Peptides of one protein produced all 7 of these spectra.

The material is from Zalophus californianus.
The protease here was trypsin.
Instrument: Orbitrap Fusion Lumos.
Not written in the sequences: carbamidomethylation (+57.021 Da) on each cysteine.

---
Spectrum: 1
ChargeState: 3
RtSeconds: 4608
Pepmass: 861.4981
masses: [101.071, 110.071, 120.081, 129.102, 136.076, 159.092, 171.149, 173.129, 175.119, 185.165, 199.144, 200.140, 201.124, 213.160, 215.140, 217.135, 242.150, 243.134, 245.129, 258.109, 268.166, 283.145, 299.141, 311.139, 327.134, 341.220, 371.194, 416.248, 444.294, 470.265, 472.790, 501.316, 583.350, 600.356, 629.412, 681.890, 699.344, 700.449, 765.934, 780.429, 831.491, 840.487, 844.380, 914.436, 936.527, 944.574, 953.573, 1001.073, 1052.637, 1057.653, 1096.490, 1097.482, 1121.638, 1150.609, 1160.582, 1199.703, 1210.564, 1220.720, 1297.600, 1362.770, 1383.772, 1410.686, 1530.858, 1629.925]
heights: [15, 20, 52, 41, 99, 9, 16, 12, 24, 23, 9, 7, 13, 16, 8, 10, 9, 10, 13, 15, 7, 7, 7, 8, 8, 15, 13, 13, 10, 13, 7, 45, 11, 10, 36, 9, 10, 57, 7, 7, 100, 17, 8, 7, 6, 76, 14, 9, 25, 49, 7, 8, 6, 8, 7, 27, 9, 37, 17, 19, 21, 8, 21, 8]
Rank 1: VLQELKELVFYYLIMAKGGIVR, probability 99%
Identified fragments: {"101.071": "imm(Q)", "120.081": "imm(F)", "136.076": "imm(Y)", "175.119": "y1", "185.165": "a2", "200.140": "internal AK", "213.160": "b2", "215.140": "internal EL-CO", "242.150": "internal LQ", "243.134": "internal EL", "258.109": "internal QE", "283.145": "internal FY-CO", "299.141": "internal YY-CO", "311.139": "internal FY", "327.134": "internal YY", "341.220": "b3", "371.194": "internal LQE", "416.248": "y8^2", "444.294": "y4", "470.265": "b4", "472.790": "y9^2", "501.316": "y5", "583.350": "b5", "600.356": "b10^2", "629.412": "y6", "681.890": "b11^2", "700.449": "y7", "765.934": "y13^2", "831.491": "y8", "840.487": "b7", "936.527": "y16^2", "944.574": "y9", "953.573": "b8", "1052.637": "b9", "1057.653": "y10", "1121.638": "y19^2", "1199.703": "b10", "1220.720": "y11", "1362.770": "b11", "1383.772": "y12", "1530.858": "y13", "1629.925": "y14"}

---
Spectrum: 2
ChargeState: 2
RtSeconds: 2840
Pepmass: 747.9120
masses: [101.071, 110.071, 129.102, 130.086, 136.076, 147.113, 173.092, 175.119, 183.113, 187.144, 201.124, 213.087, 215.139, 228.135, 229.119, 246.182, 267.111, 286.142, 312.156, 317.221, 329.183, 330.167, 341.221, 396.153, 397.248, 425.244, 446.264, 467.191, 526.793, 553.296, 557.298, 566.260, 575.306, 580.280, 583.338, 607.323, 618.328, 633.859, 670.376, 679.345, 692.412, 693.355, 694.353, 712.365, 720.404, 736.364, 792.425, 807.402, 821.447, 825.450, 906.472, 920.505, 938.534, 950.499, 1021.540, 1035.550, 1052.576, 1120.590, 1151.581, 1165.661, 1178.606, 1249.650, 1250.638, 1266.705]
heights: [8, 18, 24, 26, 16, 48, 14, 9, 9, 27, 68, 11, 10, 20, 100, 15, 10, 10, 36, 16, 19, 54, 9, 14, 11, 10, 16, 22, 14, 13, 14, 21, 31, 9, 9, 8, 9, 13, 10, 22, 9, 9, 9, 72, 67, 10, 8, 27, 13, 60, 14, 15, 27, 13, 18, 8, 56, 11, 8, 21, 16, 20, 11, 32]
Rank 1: VETLNLLHEEAVK, probability 99%
Identified fragments: {"110.071": "imm(H)", "129.102": "y1-H2O", "130.086": "y1-NH3", "147.113": "y1", "187.144": "internal TL-CO", "201.124": "a2", "215.139": "internal TL", "228.135": "internal LN", "229.119": "b2", "246.182": "y2", "267.111": "internal HE", "312.156": "b3-H2O", "317.221": "y3", "329.183": "internal TLN", "330.167": "b3", "341.221": "internal LNL", "396.153": "internal HEE", "425.244": "b4-H2O", "446.264": "y4", "467.191": "internal HEEA", "526.793": "y9^2", "557.298": "b5", "575.306": "y5", "583.338": "y10^2", "633.859": "y11^2", "670.376": "b6", "694.353": "y6-H2O", "712.365": "y6", "825.450": "y7", "938.534": "y8", "1035.550": "y9-NH3", "1052.576": "y9", "1165.661": "y10", "1178.606": "b10", "1249.650": "b11", "1266.705": "y11"}

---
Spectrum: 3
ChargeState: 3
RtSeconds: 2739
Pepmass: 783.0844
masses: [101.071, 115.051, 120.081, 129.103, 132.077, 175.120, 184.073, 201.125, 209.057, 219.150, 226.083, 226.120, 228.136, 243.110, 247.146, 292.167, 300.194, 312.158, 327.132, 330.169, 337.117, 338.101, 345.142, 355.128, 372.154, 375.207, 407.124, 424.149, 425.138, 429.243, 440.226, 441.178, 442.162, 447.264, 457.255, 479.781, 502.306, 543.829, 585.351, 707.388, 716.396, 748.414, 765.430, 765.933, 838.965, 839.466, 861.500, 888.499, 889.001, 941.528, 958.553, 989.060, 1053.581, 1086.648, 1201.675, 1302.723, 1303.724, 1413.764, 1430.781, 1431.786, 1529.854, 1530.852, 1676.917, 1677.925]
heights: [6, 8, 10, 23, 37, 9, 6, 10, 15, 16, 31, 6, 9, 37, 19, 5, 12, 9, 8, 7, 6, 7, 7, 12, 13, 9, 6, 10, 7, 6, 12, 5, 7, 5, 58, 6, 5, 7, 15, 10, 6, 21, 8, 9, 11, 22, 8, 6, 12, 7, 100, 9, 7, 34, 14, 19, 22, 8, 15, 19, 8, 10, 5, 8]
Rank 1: NQESLVFVQTDKPIYKPGQR, probability 99%
Identified fragments: {"101.071": "imm(Q)", "120.081": "imm(F)", "175.120": "y1", "201.125": "internal SL", "219.150": "internal VF-CO", "226.083": "b2-NH3", "228.136": "internal VQ", "243.110": "b2", "247.146": "internal VF", "292.167": "internal YK", "300.194": "internal SLV", "312.158": "internal ESL-H2O", "327.132": "internal QES-H2O", "330.169": "internal ESL", "345.142": "internal QES", "355.128": "b3-NH3", "372.154": "b3", "375.207": "internal FVQ", "440.226": "y4-NH3", "441.178": "b4-H2O", "442.162": "b4-NH3", "447.264": "internal SLVF", "457.255": "y4", "479.781": "y8^2", "502.306": "internal KPIY", "543.829": "y9^2", "585.351": "y5", "707.388": "y12-NH3^2", "748.414": "y6", "765.430": "y13^2", "765.933": "y13^2 isotope", "838.965": "y14^2", "861.500": "y7", "888.499": "y15^2", "889.001": "y15^2 isotope", "941.528": "y8-NH3", "958.553": "y8", "1086.648": "y9", "1201.675": "y10", "1302.723": "y11", "1303.724": "y11 isotope", "1413.764": "y12-NH3", "1430.781": "y12", "1431.786": "y12 isotope", "1529.854": "y13", "1530.852": "y13 isotope", "1676.917": "y14", "1677.925": "y14 isotope"}

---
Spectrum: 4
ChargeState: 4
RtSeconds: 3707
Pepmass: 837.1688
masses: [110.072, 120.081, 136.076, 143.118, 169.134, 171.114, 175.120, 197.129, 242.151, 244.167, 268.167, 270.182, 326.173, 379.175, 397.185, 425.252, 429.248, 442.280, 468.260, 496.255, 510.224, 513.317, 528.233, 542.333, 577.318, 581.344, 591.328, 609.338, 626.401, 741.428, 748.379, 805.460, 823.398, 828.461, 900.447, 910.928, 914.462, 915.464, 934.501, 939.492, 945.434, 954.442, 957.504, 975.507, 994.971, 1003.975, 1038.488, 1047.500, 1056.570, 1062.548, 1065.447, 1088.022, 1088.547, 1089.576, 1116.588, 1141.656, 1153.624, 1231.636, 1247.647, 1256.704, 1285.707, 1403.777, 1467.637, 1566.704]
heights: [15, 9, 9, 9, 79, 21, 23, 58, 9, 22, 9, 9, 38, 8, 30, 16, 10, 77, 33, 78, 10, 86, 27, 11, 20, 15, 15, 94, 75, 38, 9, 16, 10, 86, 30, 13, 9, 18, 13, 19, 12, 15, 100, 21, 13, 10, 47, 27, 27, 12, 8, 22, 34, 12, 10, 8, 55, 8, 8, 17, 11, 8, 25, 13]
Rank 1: TGTHVLPVEQGDMNGHFSVSVPVESDIAPVAR, probability 99%
Identified fragments: {"110.072": "imm(H)", "120.081": "imm(F)", "143.118": "internal VA-CO", "169.134": "internal PV-CO", "171.114": "internal VA", "175.120": "y1", "197.129": "internal PV", "268.167": "internal APV", "326.173": "internal PVE", "379.175": "b4-H2O", "397.185": "b4", "425.252": "y4-NH3", "442.280": "y4", "468.260": "a5", "496.255": "b5", "513.317": "y5", "528.233": "internal PVESD", "577.318": "y11^2", "581.344": "a6", "591.328": "b6-H2O", "609.338": "b6", "626.401": "y6", "741.428": "y7", "805.460": "b8", "828.461": "y8", "910.928": "b17^2", "934.501": "b9", "939.492": "y9-H2O", "945.434": "b18-H2O^2", "954.442": "b18^2", "957.504": "y9", "994.971": "b19-H2O^2", "1003.975": "b19^2", "1038.488": "b20-H2O^2", "1047.500": "b20^2", "1056.570": "y10", "1088.022": "b21-H2O^2", "1153.624": "y11"}

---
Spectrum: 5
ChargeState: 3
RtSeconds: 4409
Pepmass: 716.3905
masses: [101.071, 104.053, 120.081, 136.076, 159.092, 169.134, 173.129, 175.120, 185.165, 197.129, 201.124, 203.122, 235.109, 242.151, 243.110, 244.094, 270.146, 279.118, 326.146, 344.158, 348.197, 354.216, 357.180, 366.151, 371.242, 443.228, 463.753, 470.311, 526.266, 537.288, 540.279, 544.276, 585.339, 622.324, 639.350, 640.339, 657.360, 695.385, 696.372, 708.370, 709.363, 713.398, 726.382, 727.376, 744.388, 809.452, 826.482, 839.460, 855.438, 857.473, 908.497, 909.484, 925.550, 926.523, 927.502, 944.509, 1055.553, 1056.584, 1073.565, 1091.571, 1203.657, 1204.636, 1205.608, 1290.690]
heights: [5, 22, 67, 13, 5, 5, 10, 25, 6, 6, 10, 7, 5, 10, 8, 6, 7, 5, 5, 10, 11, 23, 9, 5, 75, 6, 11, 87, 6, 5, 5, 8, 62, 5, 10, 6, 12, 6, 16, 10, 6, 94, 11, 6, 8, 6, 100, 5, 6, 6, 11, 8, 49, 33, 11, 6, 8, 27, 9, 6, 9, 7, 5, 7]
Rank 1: VTNQTLSLSFMVLQDVPVR, probability 99%
Identified fragments: {"101.071": "imm(Q)", "104.053": "imm(M)", "120.081": "imm(F)", "169.134": "internal VP-CO", "173.129": "a2", "175.120": "y1", "197.129": "internal VP", "201.124": "b2", "235.109": "internal SF", "242.151": "internal LQ", "243.110": "internal NQ", "244.094": "internal QD", "279.118": "internal FM", "326.146": "internal TNQ-H2O", "344.158": "internal TNQ", "348.197": "y6-H2O^2", "354.216": "y3-NH3", "357.180": "internal LQD", "366.151": "internal SFM", "371.242": "y3", "443.228": "b4", "470.311": "y4", "526.266": "b5-H2O", "544.276": "b5", "585.339": "y5", "639.350": "b6-H2O", "640.339": "b6-NH3", "657.360": "b6", "695.385": "y6-H2O", "696.372": "y6-NH3", "713.398": "y6", "726.382": "b7-H2O", "744.388": "b7", "809.452": "y7-NH3", "826.482": "y7", "839.460": "b8-H2O", "857.473": "b8", "908.497": "y16-NH3^2", "925.550": "y8", "944.509": "b9", "1056.584": "y9", "1073.565": "b10-H2O", "1091.571": "b10", "1203.657": "y10", "1290.690": "y11"}

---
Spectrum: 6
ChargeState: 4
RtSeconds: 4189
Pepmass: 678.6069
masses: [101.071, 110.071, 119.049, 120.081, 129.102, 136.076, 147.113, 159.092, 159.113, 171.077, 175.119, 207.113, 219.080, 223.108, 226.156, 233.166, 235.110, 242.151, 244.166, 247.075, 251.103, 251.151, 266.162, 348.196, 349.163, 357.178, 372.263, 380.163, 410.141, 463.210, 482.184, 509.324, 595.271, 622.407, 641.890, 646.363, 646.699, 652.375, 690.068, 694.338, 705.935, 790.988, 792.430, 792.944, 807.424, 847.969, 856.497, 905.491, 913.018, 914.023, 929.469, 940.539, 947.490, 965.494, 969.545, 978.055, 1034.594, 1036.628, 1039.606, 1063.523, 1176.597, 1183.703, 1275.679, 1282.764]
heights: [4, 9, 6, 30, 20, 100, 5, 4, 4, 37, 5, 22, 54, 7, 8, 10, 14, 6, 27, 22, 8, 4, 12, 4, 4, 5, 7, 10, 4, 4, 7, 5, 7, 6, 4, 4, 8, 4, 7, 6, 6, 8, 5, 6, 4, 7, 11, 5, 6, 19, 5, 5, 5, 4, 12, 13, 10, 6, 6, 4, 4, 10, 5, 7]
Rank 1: DMYSFLQDMGLKVFTNAKIHKPK, probability 99%
Identified fragments: {"101.071": "imm(Q)", "110.071": "imm(H)", "120.081": "imm(F)", "129.102": "y1-H2O", "136.076": "imm(Y)", "147.113": "y1", "207.113": "internal SF-CO", "219.080": "a2", "223.108": "internal YS-CO", "226.156": "y2-H2O", "235.110": "internal SF", "242.151": "internal LQ", "244.166": "y2", "247.075": "b2", "251.103": "internal YS", "251.151": "internal IH", "266.162": "internal HK", "357.178": "internal LQD", "372.263": "y3", "410.141": "b3", "509.324": "y4", "622.407": "y5", "641.890": "y11^2", "652.375": "y17^3", "690.068": "y18^3", "705.935": "y12^2", "790.988": "y14^2", "856.497": "y15^2", "914.023": "y16^2", "969.545": "y17-NH3^2", "978.055": "y17^2", "1034.594": "y18^2", "1036.628": "y9", "1183.703": "y10", "1282.764": "y11"}

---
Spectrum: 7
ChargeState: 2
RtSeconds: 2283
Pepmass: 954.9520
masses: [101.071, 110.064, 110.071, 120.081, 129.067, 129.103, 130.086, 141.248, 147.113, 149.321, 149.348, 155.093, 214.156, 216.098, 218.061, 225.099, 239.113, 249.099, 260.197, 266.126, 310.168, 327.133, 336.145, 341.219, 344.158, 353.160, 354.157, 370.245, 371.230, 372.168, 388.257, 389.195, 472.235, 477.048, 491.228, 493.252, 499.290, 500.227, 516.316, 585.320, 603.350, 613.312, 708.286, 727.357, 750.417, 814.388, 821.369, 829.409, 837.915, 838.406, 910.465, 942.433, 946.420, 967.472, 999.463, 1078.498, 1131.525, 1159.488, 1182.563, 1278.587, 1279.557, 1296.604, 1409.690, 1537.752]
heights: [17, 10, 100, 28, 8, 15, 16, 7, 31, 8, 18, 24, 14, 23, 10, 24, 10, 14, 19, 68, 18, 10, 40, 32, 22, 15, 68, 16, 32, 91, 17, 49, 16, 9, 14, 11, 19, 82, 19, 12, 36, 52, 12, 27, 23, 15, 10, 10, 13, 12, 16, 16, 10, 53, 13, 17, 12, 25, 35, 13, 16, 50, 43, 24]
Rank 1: FSHQLNSQGCFSQQIK, probability 99%
Identified fragments: {"101.071": "imm(Q)", "110.071": "imm(H)", "120.081": "imm(F)", "129.103": "y1-H2O", "130.086": "y1-NH3", "147.113": "y1", "216.098": "internal SQ", "218.061": "internal GC", "225.099": "internal SH", "260.197": "y2", "266.126": "internal HQ", "344.158": "internal SQQ", "353.160": "internal SHQ", "354.157": "b3-H2O", "370.245": "y3-H2O", "371.230": "y3-NH3", "372.168": "b3", "388.257": "y3", "472.235": "a4", "491.228": "b9-H2O^2", "493.252": "internal HQLN", "499.290": "y4-NH3", "500.227": "b4", "516.316": "y4", "585.320": "a5", "603.350": "y5", "613.312": "b5", "727.357": "b6", "750.417": "y6", "814.388": "b7", "837.915": "y14^2", "967.472": "y8", "999.463": "b9", "1078.498": "y9-NH3", "1159.488": "b10", "1182.563": "y10", "1278.587": "y11-H2O", "1296.604": "y11", "1409.690": "y12", "1537.752": "y13"}

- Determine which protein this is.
  Alpha-2-macroglobulin (LOC113922167, A0A6J2D0A8).

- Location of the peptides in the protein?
  NQESLVFVQTDKPIYKPGQR (124-143), FSHQLNSQGCFSQQIK (290-305), VLQELKELVFYYLIMAKGGIVR (486-507), TGTHVLPVEQGDMNGHFSVSVPVESDIAPVAR (508-539), DMYSFLQDMGLKVFTNAKIHKPK (667-689), VETLNLLHEEAVK (1165-1177), VTNQTLSLSFMVLQDVPVR (1423-1441).

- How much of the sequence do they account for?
  Sequence coverage: 145/1480 residues, 10%.